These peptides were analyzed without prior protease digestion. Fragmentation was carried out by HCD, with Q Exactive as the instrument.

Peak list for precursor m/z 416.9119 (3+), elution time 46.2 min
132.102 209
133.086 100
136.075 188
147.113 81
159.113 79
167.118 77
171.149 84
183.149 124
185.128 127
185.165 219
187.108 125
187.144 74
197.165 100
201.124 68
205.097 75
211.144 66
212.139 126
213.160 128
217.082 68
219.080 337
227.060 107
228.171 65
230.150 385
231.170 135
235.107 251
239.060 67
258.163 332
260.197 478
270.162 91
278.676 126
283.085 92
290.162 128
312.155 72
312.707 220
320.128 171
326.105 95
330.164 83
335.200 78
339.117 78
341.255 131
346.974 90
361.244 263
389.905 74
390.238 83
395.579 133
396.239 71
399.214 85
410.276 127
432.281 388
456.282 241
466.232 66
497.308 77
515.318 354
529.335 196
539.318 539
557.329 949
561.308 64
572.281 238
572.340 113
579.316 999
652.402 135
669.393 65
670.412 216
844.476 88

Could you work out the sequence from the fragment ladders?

Neutral precursor mass: 1247.714 Da, from m/z 416.9119 at charge 3+.

The y-ion series, read from the C-terminus, with a start of 19.018 (water plus a proton):
y1 132.102: +113.084 = L/I
y2 260.197: +128.095 = K
y3 361.244: +101.047 = T
y4 432.281: +71.037 = A
y5 579.316: +147.035 = M(+15.99)
From the last y ion to the whole peptide (MH+): 669.41 = an unresolved gap

The b-ion series, read from the N-terminus, with a start of 1.007 (one proton):
b2 228.171: +227.164 = a gap that fits K + V (order open)
b3 341.255: +113.084 = L/I
b4 456.282: +115.027 = D
b5 557.329: +101.047 = T
b6 670.412: +113.083 = L/I

What the steps support is <gap 227.164>LDTLM[Oxidation]ATKL; they leave the rest open. L = Leu or Ile.

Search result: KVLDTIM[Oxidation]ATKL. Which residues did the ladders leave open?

- KV: calculated 227.163, observed 227.164
Whole peptide: calculated 1247.716 Da, measured 1247.714.

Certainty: almost certain
Peaks accounted for: y1 = 132.102, y2 = 260.197, y3 = 361.244, y4 = 432.281, y5 = 579.316, y5 2+ = 290.162, b2 = 228.171, b3 = 341.255, b4 = 456.282, b5 = 557.329, b6 = 670.412, y5-CH4SO = 515.318, y5-H2O = 561.308, y5-CH4SO 2+ = 258.163, y8-CH4SO = 844.476, b2-NH3 = 211.144, b5-H2O = 539.318, b5-H2O 2+ = 270.162, b6-H2O = 652.402, a5 = 529.335, precursor-CH4SO 3+ = 395.579, internal-VL-CO = 185.165, internal-TK-H2O = 212.139, internal-VL = 213.160, internal-DT = 217.082, internal-M[Oxidation]A = 219.080, internal-TK = 230.150, internal-LDT-H2O = 312.155, internal-M[Oxidation]AT = 320.128, internal-LDT = 330.164